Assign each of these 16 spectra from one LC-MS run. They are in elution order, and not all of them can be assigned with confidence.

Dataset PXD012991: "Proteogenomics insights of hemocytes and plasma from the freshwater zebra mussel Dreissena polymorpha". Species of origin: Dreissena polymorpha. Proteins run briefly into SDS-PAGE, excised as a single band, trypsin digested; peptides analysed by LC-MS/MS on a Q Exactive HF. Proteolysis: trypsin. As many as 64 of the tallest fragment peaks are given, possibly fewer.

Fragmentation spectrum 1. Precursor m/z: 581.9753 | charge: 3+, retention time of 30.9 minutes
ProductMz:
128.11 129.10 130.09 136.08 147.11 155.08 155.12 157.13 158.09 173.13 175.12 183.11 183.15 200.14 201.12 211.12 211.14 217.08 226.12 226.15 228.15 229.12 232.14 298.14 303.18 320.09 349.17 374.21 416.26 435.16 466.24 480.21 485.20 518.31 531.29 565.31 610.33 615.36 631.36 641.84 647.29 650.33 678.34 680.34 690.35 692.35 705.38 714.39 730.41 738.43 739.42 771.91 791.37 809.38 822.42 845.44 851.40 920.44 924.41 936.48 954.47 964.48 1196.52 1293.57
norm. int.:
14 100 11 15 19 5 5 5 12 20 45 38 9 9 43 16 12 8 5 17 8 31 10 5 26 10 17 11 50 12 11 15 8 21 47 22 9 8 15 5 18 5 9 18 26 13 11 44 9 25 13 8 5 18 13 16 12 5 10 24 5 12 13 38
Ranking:
  VTDPDRVAAKPLMSDK with an M+1 precursor | strong
Chemical formula: C74H127N21O25S
Backbone bonds with an ion: 7 of 15
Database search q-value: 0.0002
Assigned peaks: 147.11 [y1]; 349.17 [y3]; 480.21 [y4]; 690.35 [y6]; 714.39 [y13++]; 771.91 [y14++]; 822.42 [y15++]; 201.12 [b2]; 129.10 [y1-H2O]; 130.09 [y1-NH3]; 705.38 [y13-H2O++]; 183.11 [b2-H2O]; 298.14 [b3-H2O]; 173.13 [a2]; 610.33 [internal-PDRVAA]

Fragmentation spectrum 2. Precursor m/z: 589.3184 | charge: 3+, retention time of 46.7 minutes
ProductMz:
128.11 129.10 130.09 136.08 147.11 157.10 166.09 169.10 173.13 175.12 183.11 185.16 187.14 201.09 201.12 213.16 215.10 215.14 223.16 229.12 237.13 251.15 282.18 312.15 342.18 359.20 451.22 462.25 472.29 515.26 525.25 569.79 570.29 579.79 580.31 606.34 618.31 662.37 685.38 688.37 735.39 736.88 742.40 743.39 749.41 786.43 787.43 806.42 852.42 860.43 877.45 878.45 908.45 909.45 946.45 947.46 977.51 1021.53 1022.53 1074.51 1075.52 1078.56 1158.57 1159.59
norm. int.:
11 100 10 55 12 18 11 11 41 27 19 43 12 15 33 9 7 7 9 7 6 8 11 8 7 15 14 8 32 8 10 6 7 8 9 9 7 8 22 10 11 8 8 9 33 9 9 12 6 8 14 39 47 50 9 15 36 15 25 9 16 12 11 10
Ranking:
  YKDVVHIGYTDLPSR with an M+3 precursor | strong
Chemical formula: C80H123N21O24
Backbone bonds with an ion: 7 of 14
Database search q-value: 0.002
Assigned peaks: 175.12 [y1]; 359.20 [y3]; 472.29 [y4]; 688.37 [y6]; 908.45 [y8]; 1021.53 [y9]; 579.79 [y10++]; 742.40 [b6]; 342.18 [y3-NH3]; 570.29 [y5-NH3]; 1159.59 [b10-NH3]; 136.08 [imm. Y]; 743.39 [b6 isotope]; 909.45 [y8 isotope]; 1022.53 [y9 isotope]

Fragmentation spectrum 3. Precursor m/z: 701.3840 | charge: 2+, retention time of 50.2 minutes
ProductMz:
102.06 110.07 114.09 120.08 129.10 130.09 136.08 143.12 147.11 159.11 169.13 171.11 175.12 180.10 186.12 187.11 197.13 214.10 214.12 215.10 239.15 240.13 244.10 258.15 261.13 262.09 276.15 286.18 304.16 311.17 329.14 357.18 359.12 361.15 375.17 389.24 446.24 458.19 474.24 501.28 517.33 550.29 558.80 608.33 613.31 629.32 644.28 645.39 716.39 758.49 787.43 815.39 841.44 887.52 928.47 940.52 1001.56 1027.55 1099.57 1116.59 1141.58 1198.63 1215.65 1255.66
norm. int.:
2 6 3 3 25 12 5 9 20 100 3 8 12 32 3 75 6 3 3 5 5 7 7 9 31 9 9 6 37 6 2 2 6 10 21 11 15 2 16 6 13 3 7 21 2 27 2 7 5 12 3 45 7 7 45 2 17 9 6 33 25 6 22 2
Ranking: none found

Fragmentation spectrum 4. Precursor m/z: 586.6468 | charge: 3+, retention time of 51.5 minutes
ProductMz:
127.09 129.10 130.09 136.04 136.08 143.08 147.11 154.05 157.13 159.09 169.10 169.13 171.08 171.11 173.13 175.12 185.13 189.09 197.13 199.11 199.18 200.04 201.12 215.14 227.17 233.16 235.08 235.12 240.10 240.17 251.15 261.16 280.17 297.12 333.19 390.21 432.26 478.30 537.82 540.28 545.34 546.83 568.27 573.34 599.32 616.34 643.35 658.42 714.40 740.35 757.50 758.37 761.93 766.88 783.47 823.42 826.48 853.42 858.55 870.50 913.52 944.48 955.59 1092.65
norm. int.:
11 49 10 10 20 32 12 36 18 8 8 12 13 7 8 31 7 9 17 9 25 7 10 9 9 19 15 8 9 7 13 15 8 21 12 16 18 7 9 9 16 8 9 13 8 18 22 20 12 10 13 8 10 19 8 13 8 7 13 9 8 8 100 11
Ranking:
  SM[Oxidation]TSEIHPTVILVGTR with an M+1 precursor | very strong
Chemical formula: C75H129N21O25S
Backbone bonds with an ion: 10 of 15
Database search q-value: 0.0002
Assigned peaks: 175.12 [y1]; 333.19 [y3]; 432.26 [y4]; 545.34 [y5]; 658.42 [y6]; 757.50 [y7]; 858.55 [y8]; 955.59 [y9]; 478.30 [y9++]; 1092.65 [y10]; 546.83 [y10++]; 761.93 [y14++]; 235.08 [b2]; 537.82 [y10-H2O++]; 171.08 [b2-CH4SO]

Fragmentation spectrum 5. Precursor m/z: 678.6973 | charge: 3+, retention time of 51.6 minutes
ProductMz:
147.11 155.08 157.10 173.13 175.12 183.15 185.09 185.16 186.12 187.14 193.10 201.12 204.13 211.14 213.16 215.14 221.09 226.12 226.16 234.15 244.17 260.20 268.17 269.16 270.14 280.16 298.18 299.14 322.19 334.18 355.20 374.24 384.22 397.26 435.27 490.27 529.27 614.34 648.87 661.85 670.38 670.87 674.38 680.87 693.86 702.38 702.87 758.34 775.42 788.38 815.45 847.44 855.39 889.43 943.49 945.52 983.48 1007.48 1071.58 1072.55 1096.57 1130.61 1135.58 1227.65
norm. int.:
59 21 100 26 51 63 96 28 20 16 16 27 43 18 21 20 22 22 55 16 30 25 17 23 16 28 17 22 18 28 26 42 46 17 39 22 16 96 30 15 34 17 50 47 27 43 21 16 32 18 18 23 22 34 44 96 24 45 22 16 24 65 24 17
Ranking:
  SPIGYLPK[Carbamyl]KGSINM[Oxidation]DGLGK | moderate
  SPIGYLPKK[Carbamyl]GSINM[Oxidation]DGLGK | very weak
Assigned peaks (best match): 147.11 [y1]; 204.13 [y2]; 374.24 [y4]; 1007.48 [y10]; 1135.58 [y11]; 702.38 [y13++]; 185.09 [b2]; 298.18 [b3]; 355.20 [b4]; 186.12 [y2-H2O]; 943.49 [y10-CH4SO]; 1071.58 [y11-CH4SO]; 693.86 [y13-NH3++]; 280.16 [b3-H2O]; 157.10 [a2]; 268.17 [internal-PIG]; 334.18 [internal-IGY]; 397.26 [internal-PK[Carbamyl]K]

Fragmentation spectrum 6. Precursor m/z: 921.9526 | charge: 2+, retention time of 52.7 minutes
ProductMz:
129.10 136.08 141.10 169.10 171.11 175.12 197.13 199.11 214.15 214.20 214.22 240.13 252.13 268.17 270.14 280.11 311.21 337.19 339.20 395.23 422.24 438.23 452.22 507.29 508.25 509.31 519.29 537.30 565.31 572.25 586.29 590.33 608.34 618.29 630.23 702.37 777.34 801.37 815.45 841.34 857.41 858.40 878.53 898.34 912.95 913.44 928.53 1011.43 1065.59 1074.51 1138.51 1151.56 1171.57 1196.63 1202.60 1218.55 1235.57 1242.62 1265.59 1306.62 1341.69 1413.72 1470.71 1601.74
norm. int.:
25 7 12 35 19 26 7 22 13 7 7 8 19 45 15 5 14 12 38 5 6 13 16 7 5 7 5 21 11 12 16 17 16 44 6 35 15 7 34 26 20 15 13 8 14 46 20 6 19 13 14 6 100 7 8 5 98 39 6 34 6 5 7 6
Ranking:
  TPAPAVAPPTVPGDYM[Oxidation]SR | weak
Assigned peaks: 175.12 [y1]; 572.25 [y4]; 841.34 [y7]; 1138.51 [y10]; 1235.57 [y11]; 618.29 [y11++]; 1306.62 [y12]; 199.11 [b2]; 270.14 [b3]; 438.23 [b5]; 537.30 [b6]; 608.34 [b7]; 508.25 [y4-CH4SO]; 777.34 [y7-CH4SO]; 1171.57 [y11-CH4SO]; 1218.55 [y11-NH3]; 586.29 [y11-CH4SO++]; 252.13 [b3-H2O]; 519.29 [b6-H2O]; 590.33 [b7-H2O]; 171.11 [a2]; 509.31 [a6]; 912.95 [precursor-H2O++]; 913.44 [precursor-NH3++]; 141.10 [internal-PA-CO]; 169.10 [internal-PA]; 197.13 [internal-VP]; 240.13 [internal-APA]; 268.17 [internal-PAV]; 337.19 [internal-PAPA]; 339.20 [internal-APAV]; 395.23 [internal-PPTV]; 507.29 [internal-PAPAVA]; 136.08 [imm. Y]

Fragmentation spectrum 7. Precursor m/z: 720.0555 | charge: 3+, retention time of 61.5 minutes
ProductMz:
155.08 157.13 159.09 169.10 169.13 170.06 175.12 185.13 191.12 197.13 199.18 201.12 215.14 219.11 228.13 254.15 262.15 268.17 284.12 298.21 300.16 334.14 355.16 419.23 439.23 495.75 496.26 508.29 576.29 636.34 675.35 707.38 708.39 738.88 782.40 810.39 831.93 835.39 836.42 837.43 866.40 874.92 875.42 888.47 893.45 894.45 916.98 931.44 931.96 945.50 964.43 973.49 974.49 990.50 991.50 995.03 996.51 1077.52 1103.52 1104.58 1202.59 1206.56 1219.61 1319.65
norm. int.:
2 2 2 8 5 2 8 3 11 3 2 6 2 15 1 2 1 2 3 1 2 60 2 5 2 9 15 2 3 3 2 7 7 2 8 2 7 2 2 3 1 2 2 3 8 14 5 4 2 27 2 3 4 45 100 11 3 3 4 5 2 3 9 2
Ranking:
  APVGGLVSGSIVGMEGSNTLRR with an M+1 precursor | strong
Chemical formula: C90H157N29O30S
Backbone bonds with an ion: 9 of 21
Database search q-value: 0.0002
Assigned peaks: 175.12 [y1]; 1219.61 [y11]; 738.88 [y14++]; 782.40 [y15++]; 831.93 [y16++]; 888.47 [y17++]; 916.98 [y18++]; 945.50 [y19++]; 995.03 [y20++]; 169.10 [b2]; 268.17 [b3]; 1103.52 [y10-NH3]; 1202.59 [y11-NH3]

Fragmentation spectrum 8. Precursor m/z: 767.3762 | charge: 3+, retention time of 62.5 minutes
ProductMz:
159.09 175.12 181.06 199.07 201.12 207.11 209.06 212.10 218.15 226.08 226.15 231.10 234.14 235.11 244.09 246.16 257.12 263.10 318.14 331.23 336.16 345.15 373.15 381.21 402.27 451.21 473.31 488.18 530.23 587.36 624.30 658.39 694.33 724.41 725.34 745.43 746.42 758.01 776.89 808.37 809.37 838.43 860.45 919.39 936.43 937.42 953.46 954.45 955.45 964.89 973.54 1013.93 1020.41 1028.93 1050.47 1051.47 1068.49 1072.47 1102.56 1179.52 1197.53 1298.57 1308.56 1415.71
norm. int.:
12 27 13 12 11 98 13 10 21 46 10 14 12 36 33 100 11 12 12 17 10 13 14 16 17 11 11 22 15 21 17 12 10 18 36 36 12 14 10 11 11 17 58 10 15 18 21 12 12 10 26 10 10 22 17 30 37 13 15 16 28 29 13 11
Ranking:
  ENFDLQHANQELDSANAALAK with an M+1 precursor | very strong
Chemical formula: C97H151N29O36
Backbone bonds with an ion: 13 of 20
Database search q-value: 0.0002
Assigned peaks: 218.15 [y2]; 331.23 [y3]; 402.27 [y4]; 473.31 [y5]; 587.36 [y6]; 658.39 [y7]; 745.43 [y8]; 860.45 [y9]; 973.54 [y10]; 1102.56 [y11]; 1415.71 [y14]; 776.89 [y15++]; 244.09 [b2]; 1197.53 [b10]; 201.12 [y2-NH3]; 226.08 [b2-H2O]; 373.15 [b3-H2O]; 488.18 [b4-H2O]; 937.42 [b8-H2O]; 1051.47 [b9-H2O]; 1179.52 [b10-H2O]; 1308.56 [b11-H2O]; 1068.49 [b20-NH3++]; 235.11 [internal-FD-CO]; 257.12 [internal-ANA]; 263.10 [internal-FD]; 451.21 [internal-QHAN]

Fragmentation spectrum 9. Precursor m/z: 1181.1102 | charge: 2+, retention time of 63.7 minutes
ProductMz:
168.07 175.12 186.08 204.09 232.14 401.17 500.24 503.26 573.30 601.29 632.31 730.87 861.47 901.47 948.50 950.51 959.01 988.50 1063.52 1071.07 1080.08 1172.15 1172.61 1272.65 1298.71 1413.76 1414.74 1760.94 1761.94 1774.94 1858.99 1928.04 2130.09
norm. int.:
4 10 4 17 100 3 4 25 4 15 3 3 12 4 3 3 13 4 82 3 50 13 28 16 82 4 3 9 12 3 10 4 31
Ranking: no peptide assigned

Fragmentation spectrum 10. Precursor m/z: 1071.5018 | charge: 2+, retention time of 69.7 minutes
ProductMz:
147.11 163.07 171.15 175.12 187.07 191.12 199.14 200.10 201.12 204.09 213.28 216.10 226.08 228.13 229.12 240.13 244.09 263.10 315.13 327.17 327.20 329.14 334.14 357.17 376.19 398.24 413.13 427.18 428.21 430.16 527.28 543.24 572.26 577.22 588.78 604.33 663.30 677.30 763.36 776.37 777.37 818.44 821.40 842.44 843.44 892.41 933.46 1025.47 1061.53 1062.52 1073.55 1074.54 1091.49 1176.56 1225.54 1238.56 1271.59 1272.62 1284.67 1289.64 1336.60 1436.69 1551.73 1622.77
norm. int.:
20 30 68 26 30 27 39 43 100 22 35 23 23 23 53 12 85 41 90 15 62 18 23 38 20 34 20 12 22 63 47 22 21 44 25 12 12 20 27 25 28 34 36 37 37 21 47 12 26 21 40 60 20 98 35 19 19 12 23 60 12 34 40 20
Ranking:
  VVQAEKYDQDLFDAQDLSG with an M+1 precursor | moderate
  VVQAEKYDQDLFDAQ[Deamidated]DLSG | very weak
Assigned peaks (best match): 163.07 [y2]; 199.14 [b2]; 327.20 [b3]; 398.24 [b4]; 527.28 [b5]; 818.44 [b7]; 933.46 [b8]; 1061.53 [b9]; 1176.56 [b10]; 588.78 [b10++]; 1289.64 [b11]; 1436.69 [b12]; 1551.73 [b13]; 776.37 [b13++]; 1622.77 [b14]; 572.26 [y6-H2O]; 1272.62 [b11-NH3]; 171.15 [a2]; 315.13 [internal-DAQ]; 329.14 [internal-QAE]; 334.14 [internal-FDA]; 357.17 [internal-QDL]; 376.19 [internal-DLF]; 428.21 [internal-VQAE]; 430.16 [internal-DAQD]

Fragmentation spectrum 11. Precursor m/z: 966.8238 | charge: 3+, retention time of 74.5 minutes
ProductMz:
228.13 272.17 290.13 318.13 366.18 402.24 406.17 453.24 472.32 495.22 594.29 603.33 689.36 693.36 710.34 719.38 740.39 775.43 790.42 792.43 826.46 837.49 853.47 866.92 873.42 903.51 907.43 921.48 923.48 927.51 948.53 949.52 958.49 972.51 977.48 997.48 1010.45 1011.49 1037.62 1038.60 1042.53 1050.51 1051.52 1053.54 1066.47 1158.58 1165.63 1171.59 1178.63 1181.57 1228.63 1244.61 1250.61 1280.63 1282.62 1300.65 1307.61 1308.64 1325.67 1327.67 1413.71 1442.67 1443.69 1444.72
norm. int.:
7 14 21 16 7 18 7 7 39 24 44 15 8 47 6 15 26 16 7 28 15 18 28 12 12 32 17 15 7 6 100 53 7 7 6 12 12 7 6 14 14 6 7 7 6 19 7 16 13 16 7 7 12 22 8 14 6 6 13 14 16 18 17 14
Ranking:
  GGPASVIHALPDEAQQC[Carbamidomethyl]QAILHSMLPR with an M+2 precursor | strong
Chemical formula: C124H202N38O38S2
Backbone bonds with an ion: 10 of 26
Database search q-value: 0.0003
Assigned peaks: 272.17 [y2]; 603.33 [y5]; 740.39 [y6]; 853.47 [y7]; 1325.67 [y11]; 997.48 [y17++]; 719.38 [b8]; 790.42 [b9]; 903.51 [b10]; 1244.61 [b13]; 1443.69 [b15]; 949.52 [y8-NH3]; 1308.64 [y11-NH3]

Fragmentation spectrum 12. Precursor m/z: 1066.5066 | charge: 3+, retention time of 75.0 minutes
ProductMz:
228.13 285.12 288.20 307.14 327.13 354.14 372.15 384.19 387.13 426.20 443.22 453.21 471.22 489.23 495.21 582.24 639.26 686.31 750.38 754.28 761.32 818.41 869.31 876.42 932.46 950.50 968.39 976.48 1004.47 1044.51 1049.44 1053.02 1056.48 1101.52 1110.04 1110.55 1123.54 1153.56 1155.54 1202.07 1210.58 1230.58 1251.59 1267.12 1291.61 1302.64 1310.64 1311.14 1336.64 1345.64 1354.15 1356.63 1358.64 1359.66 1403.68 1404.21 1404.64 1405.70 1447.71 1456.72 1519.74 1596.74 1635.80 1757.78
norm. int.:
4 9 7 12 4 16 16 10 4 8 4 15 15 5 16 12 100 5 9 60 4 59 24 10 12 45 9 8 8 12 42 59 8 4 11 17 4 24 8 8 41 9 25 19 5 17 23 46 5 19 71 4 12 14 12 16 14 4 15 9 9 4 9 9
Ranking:
  SAGSSVSSLNSNPGSLDLRDGEDSLSGFINGR with an M+2 precursor | strong
Chemical formula: C130H211N41O53
Backbone bonds with an ion: 14 of 31
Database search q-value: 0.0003
Assigned peaks: 750.38 [y7]; 950.50 [y9]; 1251.59 [y12]; 1635.80 [y15]; 818.41 [y15++]; 932.46 [y17++]; 1004.47 [y19++]; 1053.02 [y20++]; 1110.04 [y21++]; 1153.56 [y22++]; 1210.58 [y23++]; 1267.12 [y24++]; 1310.64 [y25++]; 1354.15 [y26++]; 1403.68 [y27++]; 489.23 [b6]; 1044.51 [y20-NH3++]; 1101.52 [y21-NH3++]; 1202.07 [y23-NH3++]; 1345.64 [y26-NH3++]; 285.12 [b4-H2O]; 372.15 [b5-H2O]; 471.22 [b6-H2O]; 228.13 [internal-LN]; 1110.55 [y21++ isotope]; 1311.14 [y25++ isotope]

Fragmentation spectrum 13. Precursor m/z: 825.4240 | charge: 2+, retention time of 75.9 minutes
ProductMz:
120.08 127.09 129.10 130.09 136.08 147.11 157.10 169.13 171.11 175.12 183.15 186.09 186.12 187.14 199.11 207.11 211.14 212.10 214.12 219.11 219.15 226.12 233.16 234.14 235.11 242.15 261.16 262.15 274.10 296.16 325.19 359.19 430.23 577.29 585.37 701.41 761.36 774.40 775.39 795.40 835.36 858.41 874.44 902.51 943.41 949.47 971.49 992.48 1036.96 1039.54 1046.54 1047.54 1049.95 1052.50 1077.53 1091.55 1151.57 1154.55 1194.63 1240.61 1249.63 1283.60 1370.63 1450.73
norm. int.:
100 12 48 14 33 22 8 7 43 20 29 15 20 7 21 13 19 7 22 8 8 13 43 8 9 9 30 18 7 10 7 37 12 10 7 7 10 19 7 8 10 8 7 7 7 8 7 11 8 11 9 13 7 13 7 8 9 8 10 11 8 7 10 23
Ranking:
  TPPLYQMQIFAPDK with an M+1 precursor | very strong
Chemical formula: C77H117N17O21S
Backbone bonds with an ion: 10 of 13
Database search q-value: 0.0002
Assigned peaks: 147.11 [y1]; 359.19 [y3]; 430.23 [y4]; 577.29 [y5]; 949.47 [y8]; 1077.53 [y9]; 1240.61 [y10]; 1450.73 [y12]; 774.40 [y13++]; 199.11 [b2]; 296.16 [b3]; 129.10 [y1-H2O]; 130.09 [y1-NH3]; 171.11 [a2]; 761.36 [internal-PLYQMQ]; 120.08 [imm. F]; 136.08 [imm. Y]

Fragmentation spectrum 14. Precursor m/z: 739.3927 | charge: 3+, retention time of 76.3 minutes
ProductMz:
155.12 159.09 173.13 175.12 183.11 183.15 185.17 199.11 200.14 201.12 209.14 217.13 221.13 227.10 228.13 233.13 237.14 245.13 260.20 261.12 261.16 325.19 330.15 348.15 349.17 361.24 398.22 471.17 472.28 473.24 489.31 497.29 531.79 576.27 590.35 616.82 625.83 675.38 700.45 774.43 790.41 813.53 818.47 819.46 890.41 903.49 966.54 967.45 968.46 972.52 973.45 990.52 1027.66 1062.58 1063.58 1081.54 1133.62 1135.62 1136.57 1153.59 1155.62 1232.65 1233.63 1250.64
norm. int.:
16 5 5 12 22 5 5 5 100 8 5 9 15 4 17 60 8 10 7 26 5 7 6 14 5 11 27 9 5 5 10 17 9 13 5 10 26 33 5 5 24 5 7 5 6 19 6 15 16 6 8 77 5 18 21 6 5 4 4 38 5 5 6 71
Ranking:
  FLHVPEEDIAPFLDKISDK with an M+3 precursor | strong
Chemical formula: C103H157N23O31
Backbone bonds with an ion: 9 of 18
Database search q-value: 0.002
Assigned peaks: 349.17 [y3]; 590.35 [y5]; 818.47 [y7]; 1062.58 [y9]; 531.79 [y9++]; 1133.62 [y10]; 261.16 [b2]; 398.22 [b3]; 497.29 [b4]; 967.45 [b8]; 968.46 [b8 isotope]; 1063.58 [y9 isotope]

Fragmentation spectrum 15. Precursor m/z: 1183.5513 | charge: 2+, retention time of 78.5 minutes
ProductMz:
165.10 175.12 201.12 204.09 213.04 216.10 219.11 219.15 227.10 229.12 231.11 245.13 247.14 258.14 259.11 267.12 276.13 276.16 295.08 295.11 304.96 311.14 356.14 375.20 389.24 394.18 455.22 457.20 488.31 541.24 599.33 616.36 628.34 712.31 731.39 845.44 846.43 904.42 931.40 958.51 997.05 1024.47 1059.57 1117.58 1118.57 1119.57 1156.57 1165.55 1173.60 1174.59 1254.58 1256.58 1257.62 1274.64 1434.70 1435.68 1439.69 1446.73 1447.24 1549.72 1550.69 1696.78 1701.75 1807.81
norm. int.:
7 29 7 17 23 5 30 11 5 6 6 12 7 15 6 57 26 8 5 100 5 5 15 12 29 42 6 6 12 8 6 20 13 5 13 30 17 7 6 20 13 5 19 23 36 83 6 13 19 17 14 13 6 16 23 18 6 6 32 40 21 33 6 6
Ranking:
  YMVFQFDC[Carbamidomethyl]TNTLNDQVLEK with an M+1 precursor | very strong
Chemical formula: C104H157N25O34S2
Backbone bonds with an ion: 15 of 18
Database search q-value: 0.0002
Assigned peaks: 389.24 [y3]; 488.31 [y4]; 616.36 [y5]; 731.39 [y6]; 845.44 [y7]; 958.51 [y8]; 1059.57 [y9]; 1173.60 [y10]; 1274.64 [y11]; 1434.70 [y12]; 1549.72 [y13]; 1696.78 [y14]; 295.11 [b2]; 394.18 [b3]; 541.24 [b4]; 931.40 [b7]; 258.14 [y2-H2O]; 599.33 [y5-NH3]; 1156.57 [y10-NH3]; 1257.62 [y11-NH3]; 1807.81 [y15-NH3]; 904.42 [y15-NH3++]; 267.12 [a2]; 216.10 [internal-TN]; 219.15 [internal-VF-CO]; 231.11 [internal-MV]; 247.14 [internal-VF]; 375.20 [internal-VFQ]; 457.20 [internal-NDQV]

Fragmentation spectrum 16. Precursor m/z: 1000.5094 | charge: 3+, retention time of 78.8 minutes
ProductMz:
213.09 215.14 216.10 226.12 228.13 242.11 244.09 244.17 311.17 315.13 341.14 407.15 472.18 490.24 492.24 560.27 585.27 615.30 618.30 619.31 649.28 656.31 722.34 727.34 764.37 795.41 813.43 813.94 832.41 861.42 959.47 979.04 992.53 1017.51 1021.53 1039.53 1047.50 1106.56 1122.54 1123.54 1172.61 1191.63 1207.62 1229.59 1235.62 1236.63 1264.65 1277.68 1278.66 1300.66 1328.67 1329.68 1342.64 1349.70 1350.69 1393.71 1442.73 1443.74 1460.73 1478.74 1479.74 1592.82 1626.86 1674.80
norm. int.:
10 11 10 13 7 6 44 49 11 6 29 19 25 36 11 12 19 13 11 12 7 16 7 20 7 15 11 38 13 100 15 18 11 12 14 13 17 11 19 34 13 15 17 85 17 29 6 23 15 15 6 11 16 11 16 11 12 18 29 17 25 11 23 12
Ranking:
  DPQMLAALQDKLGSMVGHNSGYIQSLPK with an M+1 precursor | strong
Chemical formula: C130H212N36O41S2
Backbone bonds with an ion: 11 of 27
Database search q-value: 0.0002
Assigned peaks: 244.17 [y2]; 992.53 [y9]; 1300.66 [y12]; 1674.80 [y16]; 1207.62 [y23++]; 1329.68 [y25++]; 1393.71 [y26++]; 213.09 [b2]; 341.14 [b3]; 472.18 [b4]; 585.27 [b5]; 656.31 [b6]; 727.34 [b7]; 1047.50 [b20++]; 492.24 [internal-YIQS]